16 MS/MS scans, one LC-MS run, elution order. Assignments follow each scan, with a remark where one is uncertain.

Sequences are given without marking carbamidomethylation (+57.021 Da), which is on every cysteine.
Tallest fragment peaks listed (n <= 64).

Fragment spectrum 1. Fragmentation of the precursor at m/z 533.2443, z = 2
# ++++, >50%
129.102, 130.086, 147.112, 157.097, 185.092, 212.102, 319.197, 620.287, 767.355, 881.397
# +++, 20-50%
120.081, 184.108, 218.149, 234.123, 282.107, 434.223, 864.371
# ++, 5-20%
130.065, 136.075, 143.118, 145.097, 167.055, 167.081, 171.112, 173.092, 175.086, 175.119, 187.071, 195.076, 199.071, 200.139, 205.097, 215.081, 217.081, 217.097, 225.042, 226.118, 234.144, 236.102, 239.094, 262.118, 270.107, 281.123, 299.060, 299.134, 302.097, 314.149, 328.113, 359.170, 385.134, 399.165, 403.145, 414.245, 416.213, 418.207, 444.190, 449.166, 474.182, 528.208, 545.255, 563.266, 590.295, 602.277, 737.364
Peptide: SPNFGEDTAK
Confidence: 99%
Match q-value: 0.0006
Order not fixed by the main ion series: S1-P2
Interpreted peaks: 120.08 [immonium F], 129.10 [y1-H2O+], 130.09 [y1-NH3+], 145.10 [int. TA-CO], 147.11 [y1+], 157.10 [a2+], 167.08 [b2-H2O+], 173.09 [int. TA], 184.11 [int. PN-CO], 185.09 [b2+], 187.07 [int. GE], 199.07 [int. DT-H2O], 200.14 [y2-H2O+], 205.10 [int. FG], 212.10 [int. PN], 217.08 [int. DT], 218.15 [y2+], 234.12 [int. NF-CO], 262.12 [int. NF], 281.12 [b3-H2O+], 282.11 [b3-NH3+], 299.13 [b3+], 302.10 [int. GED], 319.20 [y3+], 359.17 [int. PNF], 403.15 [int. GEDT], 416.21 [y4-H2O+], 434.22 [y4+], 449.17 [int. FGED], 545.26 [y5-H2O+], 563.27 [y5+], 602.28 [y6-H2O+], 620.29 [y6+], 767.36 [y7+], 864.37 [y8-NH3+], 881.40 [y8+]

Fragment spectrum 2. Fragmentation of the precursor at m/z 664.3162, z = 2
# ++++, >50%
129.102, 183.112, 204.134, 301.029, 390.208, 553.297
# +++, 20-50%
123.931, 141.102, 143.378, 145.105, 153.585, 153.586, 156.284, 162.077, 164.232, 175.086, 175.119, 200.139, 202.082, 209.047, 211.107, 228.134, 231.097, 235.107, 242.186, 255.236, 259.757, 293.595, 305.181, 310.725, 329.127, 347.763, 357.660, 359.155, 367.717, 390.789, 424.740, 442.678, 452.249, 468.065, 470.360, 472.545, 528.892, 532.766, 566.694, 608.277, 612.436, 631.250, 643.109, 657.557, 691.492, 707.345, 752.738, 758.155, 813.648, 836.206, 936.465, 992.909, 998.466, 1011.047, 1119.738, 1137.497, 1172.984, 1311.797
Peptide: INSSQNMTFTGK
Confidence: 90%
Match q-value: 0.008
Order not fixed by the main ion series: I1-N2, S3-M7, G11-K12
Interpreted peaks: 129.10 [y1-H2O+], 200.14 [a2+], 204.13 [y2+], 211.11 [b2-NH3+], 228.13 [b2+], 305.18 [y3+], 452.25 [y4+], 553.30 [y5+]

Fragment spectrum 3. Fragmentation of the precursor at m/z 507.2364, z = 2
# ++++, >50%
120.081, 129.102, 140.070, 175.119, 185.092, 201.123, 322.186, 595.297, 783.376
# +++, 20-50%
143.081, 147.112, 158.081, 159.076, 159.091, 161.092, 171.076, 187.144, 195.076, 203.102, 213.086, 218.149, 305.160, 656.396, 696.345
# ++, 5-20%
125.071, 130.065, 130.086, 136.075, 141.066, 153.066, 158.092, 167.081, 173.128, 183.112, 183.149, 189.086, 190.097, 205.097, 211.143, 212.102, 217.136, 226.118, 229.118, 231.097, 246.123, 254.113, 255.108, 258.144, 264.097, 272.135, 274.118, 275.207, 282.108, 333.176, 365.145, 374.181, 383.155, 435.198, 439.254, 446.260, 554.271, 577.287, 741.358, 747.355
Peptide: ETSTSWFR
Confidence: 99%
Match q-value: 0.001
Order not fixed by the main ion series: E1-T2, S5-W6
Interpreted peaks: 120.08 [immonium F], 158.09 [y1-NH3+], 159.09 [immonium W], 175.12 [y1+], 203.10 [a2+], 213.09 [b2-H2O+], 231.10 [b2+], 305.16 [y2-NH3+], 322.19 [y2+], 577.29 [y4-H2O+], 595.30 [y4+], 696.35 [y5+], 783.38 [y6+]

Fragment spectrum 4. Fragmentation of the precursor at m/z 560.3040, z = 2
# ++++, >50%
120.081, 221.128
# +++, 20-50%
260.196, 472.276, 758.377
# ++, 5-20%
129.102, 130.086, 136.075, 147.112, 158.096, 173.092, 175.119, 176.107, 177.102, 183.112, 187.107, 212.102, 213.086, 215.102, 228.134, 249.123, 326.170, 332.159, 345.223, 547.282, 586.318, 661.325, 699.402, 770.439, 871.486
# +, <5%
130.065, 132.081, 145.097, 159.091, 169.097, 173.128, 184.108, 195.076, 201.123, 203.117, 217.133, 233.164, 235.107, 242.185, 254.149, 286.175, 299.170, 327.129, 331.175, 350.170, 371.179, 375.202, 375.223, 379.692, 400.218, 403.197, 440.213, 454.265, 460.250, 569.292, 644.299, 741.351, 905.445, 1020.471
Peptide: TFTALNPDLK
Confidence: 99%
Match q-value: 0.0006
Order not fixed by the main ion series: T1-F2
Interpreted peaks: 120.08 [immonium F], 129.10 [y1-H2O+], 130.09 [y1-NH3+], 145.10 [int. TA-CO], 147.11 [y1+], 173.09 [int. TA], 184.11 [int. NP-CO], 212.10 [int. NP], 213.09 [int. PD], 221.13 [a2+], 228.13 [int. LN], 242.19 [y2-H2O+], 249.12 [b2+], 260.20 [y2+], 286.18 [int. TAL], 299.17 [int. ALN], 326.17 [int. PDL], 327.13 [int. NPD], 332.16 [b3-H2O+], 350.17 [b3+], 375.22 [y3+], 400.22 [int. TALN], 403.20 [b4-H2O+], 440.21 [int. LNPD], 454.27 [y4-H2O+], 472.28 [y4+], 569.29 [y5-NH3+], 586.32 [y5+], 699.40 [y6+], 770.44 [y7+], 871.49 [y8+]

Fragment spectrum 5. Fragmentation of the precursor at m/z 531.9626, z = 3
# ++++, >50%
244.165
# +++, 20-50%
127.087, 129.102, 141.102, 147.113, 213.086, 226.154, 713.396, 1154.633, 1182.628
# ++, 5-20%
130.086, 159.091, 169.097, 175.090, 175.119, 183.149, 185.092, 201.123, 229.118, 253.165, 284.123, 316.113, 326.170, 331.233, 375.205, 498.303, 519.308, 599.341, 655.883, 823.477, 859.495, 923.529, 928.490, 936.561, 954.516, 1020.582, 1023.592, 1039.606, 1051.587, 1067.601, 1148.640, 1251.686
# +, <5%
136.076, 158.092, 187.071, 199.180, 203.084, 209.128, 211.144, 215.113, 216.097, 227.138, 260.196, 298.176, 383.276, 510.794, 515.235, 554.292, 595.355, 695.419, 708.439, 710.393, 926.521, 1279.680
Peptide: APDIIRPLSQQMPK
Confidence: 99%
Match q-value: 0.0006
Order not fixed by the main ion series: A1-P2, I5-R6, P7-Q11
Interpreted peaks: 129.10 [y1-H2O+], 130.09 [y1-NH3+], 141.10 [a2+], 147.11 [y1+], 169.10 [b2+], 226.15 [y2-H2O+], 227.14 [y2-NH3+], 244.17 [y2+], 284.12 [b3+], 298.18 [int. PLS], 326.17 [int. PDI], 375.21 [y3+], 383.28 [int. IIR], 498.30 [int. DIIR], 554.29 [int. PLSQQ], 595.36 [int. PDIIR], 599.34 [y10++], 655.88 [y11++], 713.40 [y12++], 859.50 [b8-NH3+], 928.49 [y8+]

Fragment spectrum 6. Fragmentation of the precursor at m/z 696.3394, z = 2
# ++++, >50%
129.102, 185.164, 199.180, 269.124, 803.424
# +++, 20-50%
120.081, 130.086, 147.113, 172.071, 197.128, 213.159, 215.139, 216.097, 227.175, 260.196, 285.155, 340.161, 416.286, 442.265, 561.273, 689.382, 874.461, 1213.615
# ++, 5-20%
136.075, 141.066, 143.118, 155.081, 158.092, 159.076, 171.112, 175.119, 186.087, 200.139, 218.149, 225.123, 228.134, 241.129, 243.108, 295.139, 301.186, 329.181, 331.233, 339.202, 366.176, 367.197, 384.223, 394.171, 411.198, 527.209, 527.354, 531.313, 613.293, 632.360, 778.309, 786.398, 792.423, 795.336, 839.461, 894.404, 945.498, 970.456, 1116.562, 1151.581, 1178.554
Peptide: ELDNGANFAELAK
Confidence: 90%
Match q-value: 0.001
Order not fixed by the main ion series: E1-A6, N7-F8, A9-E10
Interpreted peaks: 120.08 [immonium F], 129.10 [y1-H2O+], 130.09 [y1-NH3+], 147.11 [y1+], 200.14 [y2-H2O+], 215.14 [a2+], 218.15 [y2+], 225.12 [b2-H2O+], 331.23 [y3+], 442.27 [y4-H2O+], 531.31 [y5+], 792.42 [y7+]

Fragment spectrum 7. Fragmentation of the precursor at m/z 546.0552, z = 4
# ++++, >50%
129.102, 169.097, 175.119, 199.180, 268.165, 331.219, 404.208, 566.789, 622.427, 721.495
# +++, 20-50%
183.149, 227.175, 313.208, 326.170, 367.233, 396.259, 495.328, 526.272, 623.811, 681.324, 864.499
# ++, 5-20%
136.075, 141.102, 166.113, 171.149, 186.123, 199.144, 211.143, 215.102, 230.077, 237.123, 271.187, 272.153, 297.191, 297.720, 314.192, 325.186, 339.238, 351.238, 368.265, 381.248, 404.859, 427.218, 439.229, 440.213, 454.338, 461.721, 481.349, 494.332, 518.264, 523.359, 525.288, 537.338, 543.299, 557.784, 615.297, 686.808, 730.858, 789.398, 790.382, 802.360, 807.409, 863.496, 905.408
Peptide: LLKPAVVVDNPLDTYPDRR
Confidence: 99%
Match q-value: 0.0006
Order not fixed by the main ion series: K3-A5, T14-Y15, P16-D17
Interpreted peaks: 136.08 [immonium Y], 141.10 [int. PA-CO], 166.11 [y2++], 169.10 [int. PA], 171.15 [int. VV-CO], 175.12 [y1+], 183.15 [int. PL-CO], 199.14 [int. VV], 199.18 [a2+], 211.14 [int. PL], 215.10 [int. VD], 227.18 [b2+], 230.08 [int. DN], 268.17 [int. PAV], 272.15 [y4++], 297.19 [int. KPA], 313.21 [y2-H2O+], 314.19 [y2-NH3+], 325.19 [int. NPL], 326.17 [int. PLD], 331.22 [y2+], 339.24 [int. LKP], 367.23 [int. PAVV], 396.26 [int. KPAV], 404.21 [y6++], 427.22 [int. PLDT], 440.21 [int. DNPL], 461.72 [y7++], 518.26 [y8++], 523.36 [b5+], 525.29 [y4-H2O+], 526.27 [y4-NH3+], 543.30 [y4+], 557.78 [y9-H2O++], 566.79 [y9++], 615.30 [y10-NH3++], 622.43 [b6+], 623.81 [y10++], 681.32 [y11++], 721.50 [b7+], 730.86 [y12++], 789.40 [y6-H2O+], 790.38 [y6-NH3+], 807.41 [y6+], 905.41 [y7-NH3+]

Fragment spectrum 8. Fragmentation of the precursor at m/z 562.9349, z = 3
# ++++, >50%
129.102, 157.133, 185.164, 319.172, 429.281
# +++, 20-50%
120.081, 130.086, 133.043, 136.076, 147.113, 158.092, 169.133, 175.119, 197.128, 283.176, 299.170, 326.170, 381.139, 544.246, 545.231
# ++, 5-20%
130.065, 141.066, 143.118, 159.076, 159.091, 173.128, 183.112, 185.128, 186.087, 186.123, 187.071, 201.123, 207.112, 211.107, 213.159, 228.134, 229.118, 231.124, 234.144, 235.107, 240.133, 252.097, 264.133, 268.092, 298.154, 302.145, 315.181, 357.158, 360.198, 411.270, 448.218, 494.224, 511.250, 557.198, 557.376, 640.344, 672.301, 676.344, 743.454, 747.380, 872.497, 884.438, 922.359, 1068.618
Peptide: DAIDEMKHAEMLAGR
Confidence: 90%
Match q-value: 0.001
Order not fixed by the main ion series: D1-A2, I3-K7, E10-G14
Interpreted peaks: 158.09 [y1-NH3+], 159.08 [a2+], 175.12 [y1+], 187.07 [b2+], 676.34 [y6+], 747.38 [y7+], 884.44 [y8+]

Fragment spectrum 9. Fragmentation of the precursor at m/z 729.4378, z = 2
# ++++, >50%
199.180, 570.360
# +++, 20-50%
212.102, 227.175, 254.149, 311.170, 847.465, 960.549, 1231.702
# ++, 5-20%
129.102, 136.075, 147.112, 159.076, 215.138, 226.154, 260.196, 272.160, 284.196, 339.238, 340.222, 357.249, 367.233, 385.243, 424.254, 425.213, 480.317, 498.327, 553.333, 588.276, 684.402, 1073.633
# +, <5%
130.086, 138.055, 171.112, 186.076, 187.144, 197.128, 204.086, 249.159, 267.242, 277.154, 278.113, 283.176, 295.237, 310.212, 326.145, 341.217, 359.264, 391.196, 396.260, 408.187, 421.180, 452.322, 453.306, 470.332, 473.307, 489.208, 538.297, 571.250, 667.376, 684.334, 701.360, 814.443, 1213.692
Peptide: IIGTLIYNPNVIK
Confidence: 99%
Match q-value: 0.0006
Order not fixed by the main ion series: none
Interpreted peaks: 129.10 [y1-H2O+], 130.09 [y1-NH3+], 136.08 [immonium Y], 147.11 [y1+], 159.08 [int. GT], 171.11 [int. IG], 187.14 [int. TL-CO], 197.13 [int. TL-H2O], 199.18 [a2+], 212.10 [int. NP], 215.14 [int. TL], 227.18 [b2+], 249.16 [int. IY-CO], 254.15 [int. IGT-H2O], 260.20 [y2+], 272.16 [int. IGT], 277.15 [int. IY], 278.11 [int. YN], 284.20 [b3+], 311.17 [int. PNV], 326.15 [int. NPN], 357.25 [a4+], 359.26 [y3+], 367.23 [b4-H2O+], 385.24 [b4+], 391.20 [int. IYN], 424.25 [int. PNVI], 425.21 [int. NPNV], 470.33 [a5+], 473.31 [y4+], 480.32 [b5-H2O+], 489.21 [int. YNPN], 498.33 [b5+], 553.33 [y5-NH3+], 570.36 [y5+], 667.38 [y6-NH3+], 684.40 [y6+], 847.47 [y7+], 960.55 [y8+], 1073.63 [y9+], 1213.69 [y11-H2O+], 1231.70 [y11+]

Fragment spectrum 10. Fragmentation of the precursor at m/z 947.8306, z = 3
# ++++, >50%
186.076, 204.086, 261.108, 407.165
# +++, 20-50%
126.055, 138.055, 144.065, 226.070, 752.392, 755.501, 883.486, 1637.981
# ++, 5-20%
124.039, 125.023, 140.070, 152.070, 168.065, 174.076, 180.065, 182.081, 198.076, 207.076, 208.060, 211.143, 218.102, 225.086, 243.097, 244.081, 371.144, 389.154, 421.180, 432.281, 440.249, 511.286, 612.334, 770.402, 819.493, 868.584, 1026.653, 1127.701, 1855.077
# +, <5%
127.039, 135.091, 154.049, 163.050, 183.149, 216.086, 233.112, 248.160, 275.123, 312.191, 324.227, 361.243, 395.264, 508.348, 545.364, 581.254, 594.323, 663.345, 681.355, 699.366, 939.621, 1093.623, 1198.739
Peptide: EVLISPYAFGAVNEKEQYITIDLTK
Confidence: 60%
Interpreted peaks: 248.16 [y2+], 361.24 [y3+], 612.33 [y10++]

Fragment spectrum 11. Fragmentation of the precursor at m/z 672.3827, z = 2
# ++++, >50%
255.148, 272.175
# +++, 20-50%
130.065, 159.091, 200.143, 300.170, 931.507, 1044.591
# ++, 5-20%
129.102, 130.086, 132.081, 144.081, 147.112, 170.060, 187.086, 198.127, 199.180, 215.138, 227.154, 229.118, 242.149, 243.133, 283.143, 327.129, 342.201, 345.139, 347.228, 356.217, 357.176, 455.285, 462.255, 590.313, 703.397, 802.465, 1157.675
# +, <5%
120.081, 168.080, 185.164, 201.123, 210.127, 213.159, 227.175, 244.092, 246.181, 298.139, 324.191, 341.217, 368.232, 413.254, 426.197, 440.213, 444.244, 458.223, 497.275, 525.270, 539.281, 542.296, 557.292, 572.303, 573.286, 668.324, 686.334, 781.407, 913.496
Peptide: WLIEVIQDTVK
Confidence: 99%
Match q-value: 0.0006
Order not fixed by the main ion series: none
Interpreted peaks: 129.10 [y1-H2O+], 130.09 [y1-NH3+], 147.11 [y1+], 159.09 [immonium W], 185.16 [int. VI-CO], 199.18 [int. LI-CO], 201.12 [int. TV], 213.16 [int. VI], 215.14 [int. IE-CO], 227.18 [int. LI], 229.12 [int. EV], 242.15 [int. IQ], 243.13 [int. IE], 244.09 [int. QD], 246.18 [y2+], 272.18 [a2+], 300.17 [b2+], 324.19 [int. IEV-H2O], 327.13 [int. QDT-H2O], 341.22 [int. VIQ], 342.20 [int. IEV], 345.14 [int. QDT], 347.23 [y3+], 356.22 [int. LIE], 357.18 [int. IQD], 413.25 [b3+], 444.24 [y4-H2O+], 455.29 [int. LIEV], 458.22 [int. IQDT], 462.26 [y4+], 542.30 [b4+], 572.30 [y5-H2O+], 573.29 [y5-NH3+], 590.31 [y5+], 703.40 [y6+], 802.47 [y7+], 913.50 [y8-H2O+], 931.51 [y8+], 1044.59 [y9+], 1157.68 [y10+]

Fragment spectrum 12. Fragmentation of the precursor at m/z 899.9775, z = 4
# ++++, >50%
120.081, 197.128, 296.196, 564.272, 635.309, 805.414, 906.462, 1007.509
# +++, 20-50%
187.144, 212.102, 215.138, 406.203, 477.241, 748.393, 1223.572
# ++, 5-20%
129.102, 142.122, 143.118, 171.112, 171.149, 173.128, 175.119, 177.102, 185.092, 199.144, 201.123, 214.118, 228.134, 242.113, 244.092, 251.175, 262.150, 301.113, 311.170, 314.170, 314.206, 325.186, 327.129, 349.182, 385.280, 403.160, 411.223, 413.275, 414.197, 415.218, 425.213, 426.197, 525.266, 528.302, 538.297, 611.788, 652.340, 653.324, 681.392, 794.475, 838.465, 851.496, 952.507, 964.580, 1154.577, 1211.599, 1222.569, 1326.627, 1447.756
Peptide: ITVVDPNVNLNPNLKEVIGLQDGFTTGLASAGSSR
Confidence: 99%
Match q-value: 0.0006
Order not fixed by the main ion series: I1-T2, P6-V8, L10-Q21
Interpreted peaks: 120.08 [immonium F], 143.12 [int. IG-CO], 171.11 [int. IG], 171.15 [int. VV-CO], 173.13 [int. TV-CO], 175.12 [y1+], 187.14 [a2+], 197.13 [b2-H2O+], 199.14 [int. VV], 201.12 [int. TV], 212.10 [int. PN], 214.12 [int. NV], 215.14 [b2+], 228.13 [int. NL], 244.09 [int. QD], 262.15 [y2+], 296.20 [b3-H2O+], 301.11 [int. QDG], 311.17 [int. PNV], 314.17 [int. VVD], 314.21 [b3+], 325.19 [int. LNP], 327.13 [int. DPN], 349.18 [y3+], 385.28 [a4+], 406.20 [y4+], 411.22 [int. VVDP], 413.28 [b4+], 414.20 [int. GLQD], 415.22 [int. TVVD], 425.21 [int. PNVN], 426.20 [int. VDPN], 477.24 [y5+], 528.30 [b5+], 538.30 [int. PNVNL], 564.27 [y6+], 635.31 [y7+], 652.34 [int. PNVNLN], 681.39 [int. PNLKEV], 748.39 [y8+], 805.41 [y9+], 838.47 [b8+], 906.46 [y10+], 952.51 [b9+], 1007.51 [y11+], 1154.58 [y12+], 1211.60 [y13+], 1326.63 [y14+]

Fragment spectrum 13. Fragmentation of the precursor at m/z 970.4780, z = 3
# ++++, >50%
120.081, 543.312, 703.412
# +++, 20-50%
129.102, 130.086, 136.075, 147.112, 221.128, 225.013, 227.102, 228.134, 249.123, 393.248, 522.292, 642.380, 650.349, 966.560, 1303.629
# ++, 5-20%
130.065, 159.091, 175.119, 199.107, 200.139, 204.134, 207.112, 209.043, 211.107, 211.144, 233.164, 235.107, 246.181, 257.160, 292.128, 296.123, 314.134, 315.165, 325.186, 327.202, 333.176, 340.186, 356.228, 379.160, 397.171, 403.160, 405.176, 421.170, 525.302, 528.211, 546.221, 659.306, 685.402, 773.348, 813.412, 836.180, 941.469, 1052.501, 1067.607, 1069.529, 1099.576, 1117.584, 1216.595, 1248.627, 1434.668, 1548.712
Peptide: KQVSFIPESTMLNMSFQQYQEFVK
Confidence: 99%
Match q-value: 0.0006
Order not fixed by the main ion series: K1-Q2, S4-I6, P7-T10
Interpreted peaks: 120.08 [b2-H2O++], 129.10 [y1-H2O+], 130.09 [y1-NH3+], 136.08 [immonium Y], 147.11 [y1+], 199.11 [int. PE-CO], 200.14 [int. QV-CO], 207.11 [int. SF-CO], 211.14 [int. IP], 227.10 [int. PE], 228.13 [int. QV], 235.11 [int. SF], 246.18 [y2+], 257.16 [b2+], 292.13 [int. QY], 296.12 [int. PES-H2O], 314.13 [int. PES], 315.17 [int. QVS], 340.19 [int. IPE], 356.23 [b3+], 393.25 [y3+], 403.16 [int. YQE-H2O], 405.18 [int. QEF], 421.17 [int. YQE], 522.29 [y4+], 546.22 [int. PESTM], 650.35 [y5+], 659.31 [int. PESTML], 685.40 [b6-H2O+], 703.41 [b6+], 813.41 [y6+], 941.47 [y7+], 1052.50 [y8-NH3+], 1069.53 [y8+], 1099.58 [b10-H2O+], 1117.58 [b10+], 1216.60 [y9+], 1248.63 [b11+], 1303.63 [y10+], 1434.67 [y11+], 1548.71 [y12+]

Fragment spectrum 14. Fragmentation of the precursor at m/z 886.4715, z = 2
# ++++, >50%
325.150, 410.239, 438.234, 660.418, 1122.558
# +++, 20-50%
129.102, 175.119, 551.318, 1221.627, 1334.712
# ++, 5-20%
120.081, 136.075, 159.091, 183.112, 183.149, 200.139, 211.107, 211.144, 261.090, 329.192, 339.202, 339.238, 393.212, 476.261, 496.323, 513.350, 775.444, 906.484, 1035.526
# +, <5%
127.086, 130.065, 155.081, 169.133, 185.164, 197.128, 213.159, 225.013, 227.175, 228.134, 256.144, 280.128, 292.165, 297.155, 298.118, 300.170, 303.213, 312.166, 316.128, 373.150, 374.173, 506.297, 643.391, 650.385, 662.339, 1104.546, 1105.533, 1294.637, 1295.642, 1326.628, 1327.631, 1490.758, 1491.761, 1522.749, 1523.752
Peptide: [-17.0265]-QVNILVSEMDFPLKR
Confidence: 99%
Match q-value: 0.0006
Order not fixed by the main ion series: Q1-V2, P12-L13
Interpreted peaks: 120.08 [immonium F], 175.12 [y1+], 183.11 [a2+], 183.15 [int. PL-CO], 185.16 [int. LV-CO], 200.14 [int. NI-CO], 211.11 [b2+], 211.14 [int. PL], 213.16 [int. LV], 227.18 [int. IL], 228.13 [int. NI], 261.09 [int. EM], 297.16 [a3+], 303.21 [y2+], 325.15 [b3+], 339.24 [int. PLK], 410.24 [a4+], 438.23 [b4+], 496.32 [y4-NH3+], 513.35 [y4+], 551.32 [b5+], 643.39 [y5-NH3+], 650.39 [b6+], 660.42 [y5+], 775.44 [y6+], 906.48 [y7+], 1035.53 [y8+], 1104.55 [y9-H2O+], 1105.53 [y9-NH3+], 1122.56 [y9+], 1221.63 [y10+], 1334.71 [y11+]

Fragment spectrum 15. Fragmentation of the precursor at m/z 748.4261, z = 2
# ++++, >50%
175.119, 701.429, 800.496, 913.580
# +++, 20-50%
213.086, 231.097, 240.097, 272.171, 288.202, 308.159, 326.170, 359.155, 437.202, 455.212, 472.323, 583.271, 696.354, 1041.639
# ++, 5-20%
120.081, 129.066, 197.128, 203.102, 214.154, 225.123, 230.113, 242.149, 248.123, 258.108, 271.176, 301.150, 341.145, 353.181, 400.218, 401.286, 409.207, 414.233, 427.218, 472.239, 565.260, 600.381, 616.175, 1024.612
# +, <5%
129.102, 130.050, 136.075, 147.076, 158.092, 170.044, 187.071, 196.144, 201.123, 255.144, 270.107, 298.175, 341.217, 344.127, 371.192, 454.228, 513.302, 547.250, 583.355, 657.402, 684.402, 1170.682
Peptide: [-17.0265]-QITEQLVTQAILR
Confidence: 99%
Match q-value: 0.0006
Order not fixed by the main ion series: Q1-I2
Interpreted peaks: 158.09 [y1-NH3+], 175.12 [y1+], 197.13 [a2+], 201.12 [int. VT], 203.10 [int. TE-CO], 213.09 [int. TE-H2O], 214.15 [int. QL-CO], 225.12 [b2+], 230.11 [int. TQ], 231.10 [int. TE], 240.10 [int. EQ-H2O], 242.15 [int. QL], 258.11 [int. EQ], 271.18 [y2-NH3+], 288.20 [y2+], 298.18 [a3+], 301.15 [int. TQA], 308.16 [b3-H2O+], 326.17 [b3+], 341.15 [int. TEQ-H2O], 341.22 [int. QLV], 353.18 [int. EQL-H2O], 359.16 [int. TEQ], 371.19 [int. EQL], 400.22 [int. VTQA], 401.29 [y3+], 414.23 [int. TQAI], 427.22 [a4+], 437.20 [b4-H2O+], 455.21 [b4+], 472.24 [int. ITEQ], 472.32 [y4+], 565.26 [b5-H2O+], 583.27 [b5+], 583.36 [y5-NH3+], 600.38 [y5+], 684.40 [y6-NH3+], 696.35 [b6+], 701.43 [y6+], 800.50 [y7+], 913.58 [y8+], 1024.61 [y9-NH3+], 1041.64 [y9+], 1170.68 [y10+]

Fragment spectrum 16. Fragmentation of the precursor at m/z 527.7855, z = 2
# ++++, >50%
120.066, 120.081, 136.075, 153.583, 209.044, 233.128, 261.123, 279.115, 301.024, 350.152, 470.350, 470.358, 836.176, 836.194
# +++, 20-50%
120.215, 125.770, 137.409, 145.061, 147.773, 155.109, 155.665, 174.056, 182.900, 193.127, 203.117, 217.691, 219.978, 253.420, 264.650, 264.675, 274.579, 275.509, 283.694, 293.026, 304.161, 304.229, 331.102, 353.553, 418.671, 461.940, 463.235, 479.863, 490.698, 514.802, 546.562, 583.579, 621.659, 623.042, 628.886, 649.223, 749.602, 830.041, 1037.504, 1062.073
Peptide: FMALLPYVT
Confidence: 98%
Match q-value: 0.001
Order not fixed by the main ion series: F1-M2, L5-V8
Interpreted peaks: 120.07 [y1+], 120.08 [immonium F], 136.08 [immonium Y], 279.12 [b2+], 350.15 [b3+], 463.24 [b4+]

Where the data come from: Species in the dataset: Candidatus Kuenenia stuttgartensis and Candidatus Brocadia sapporoensis. Conditions of this sample: material: enrichment culture biomass. The enzyme used for digestion was trypsin. Recorded with HCD fragmentation (instrument: Q Exactive).